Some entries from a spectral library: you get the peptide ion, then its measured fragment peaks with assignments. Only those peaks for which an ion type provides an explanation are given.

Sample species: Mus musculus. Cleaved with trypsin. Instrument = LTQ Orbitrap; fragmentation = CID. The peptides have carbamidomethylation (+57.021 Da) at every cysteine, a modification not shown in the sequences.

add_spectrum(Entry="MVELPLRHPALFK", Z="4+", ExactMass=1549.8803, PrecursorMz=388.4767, peak_list=[(203.121,161,"a(2)"),(231.116,89,"b(2)"),(288.181,182,"y(5) 2+"),(397.916,37,"y(10) 3+"),(407.265,25,"y(3)"),(440.930,739,"y(11) 3+"),(473.953,999,"y(12) 3+"),(488.773,104,"b(8) 2+"),(539.829,53,"y(9) 2+"),(596.371,32,"y(10) 2+")])
Estimated confidence: confident